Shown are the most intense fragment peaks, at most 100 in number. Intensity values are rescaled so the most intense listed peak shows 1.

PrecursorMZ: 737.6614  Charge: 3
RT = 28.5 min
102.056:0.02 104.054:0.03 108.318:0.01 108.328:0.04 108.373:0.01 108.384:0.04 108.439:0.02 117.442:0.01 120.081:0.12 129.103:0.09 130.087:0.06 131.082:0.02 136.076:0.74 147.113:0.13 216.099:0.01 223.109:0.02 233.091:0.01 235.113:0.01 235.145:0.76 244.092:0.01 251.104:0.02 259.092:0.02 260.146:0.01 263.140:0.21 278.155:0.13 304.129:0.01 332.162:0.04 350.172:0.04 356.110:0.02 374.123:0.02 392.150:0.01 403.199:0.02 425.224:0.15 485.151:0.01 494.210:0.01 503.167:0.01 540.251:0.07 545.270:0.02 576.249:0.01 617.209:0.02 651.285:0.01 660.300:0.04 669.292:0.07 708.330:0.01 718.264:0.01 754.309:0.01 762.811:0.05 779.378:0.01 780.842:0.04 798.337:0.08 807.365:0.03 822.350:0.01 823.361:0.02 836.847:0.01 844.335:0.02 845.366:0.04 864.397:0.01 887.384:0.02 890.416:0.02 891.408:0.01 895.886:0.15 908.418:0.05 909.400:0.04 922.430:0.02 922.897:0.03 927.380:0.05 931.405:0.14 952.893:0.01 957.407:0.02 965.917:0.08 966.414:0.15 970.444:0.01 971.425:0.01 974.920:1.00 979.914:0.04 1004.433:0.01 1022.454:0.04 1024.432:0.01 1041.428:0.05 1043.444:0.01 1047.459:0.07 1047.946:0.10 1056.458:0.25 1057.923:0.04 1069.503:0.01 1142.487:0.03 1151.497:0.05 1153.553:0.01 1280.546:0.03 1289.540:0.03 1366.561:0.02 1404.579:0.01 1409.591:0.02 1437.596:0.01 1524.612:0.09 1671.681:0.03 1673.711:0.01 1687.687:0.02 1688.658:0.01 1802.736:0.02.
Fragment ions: {"y16++": 974.92, "a2": 235.15, "immonium Y": 136.08, "y17++": 1056.46, "b2": 263.14, "y16-NH3++": 966.41, "y3": 425.22, "y14++": 895.89, "y15++": 931.41, "y2": 278.16, "y1": 147.11, "immonium F": 120.08, "y17-NH3++": 1047.95, "y1-H2O": 129.10, "y16-H2O++": 965.92, "y6": 798.34, "y4": 540.25, "y5": 669.29, "y1-NH3": 130.09, "y8": 1041.43, "y7": 927.38, "b3": 350.17, "y13++": 845.37, "y12++": 780.84, "b3-H2O": 332.16, "y15-NH3++": 922.90, "y10": 1289.54, "immonium M": 104.05, "b8": 922.43, "immonium E": 102.06, "int YS": 251.10, "b4-H2O": 403.20, "int EED": 374.12, "int YS-CO": 223.11, "int EED-H2O": 356.11, "int EE": 259.09, "b17-NH3++": 1024.43, "y5-H2O": 651.29, "y13-NH3++": 836.85, "y11": 1404.58, "b9": 1069.50, "int TN": 216.10, "int EDF": 392.15, "int EEED": 503.17, "int NE": 244.09, "int YS-H2O": 233.09, "y2-H2O": 260.15}
Proposed sequence: VYSATERDFTNEEEDFMK [99%]
Modified residues: none
Calculated mass: 2209.9474 Da
Explained intensity: 80%
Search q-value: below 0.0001
Observed mass: 2209.962 Da
Residues the ladder does not order: none

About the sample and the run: The study covers Nitratidesulfovibrio vulgaris str. Hildenborough and Methanococcus maripaludis S2. Conditions of this sample: material: whole cells; medium: CCMA medium, anaerobic, 37 °C; time: stationary phase. Enzymatic digestion was performed using trypsin. The peptide ions were fragmented by HCD; the mass spectrometer was Orbitrap Exploris 480.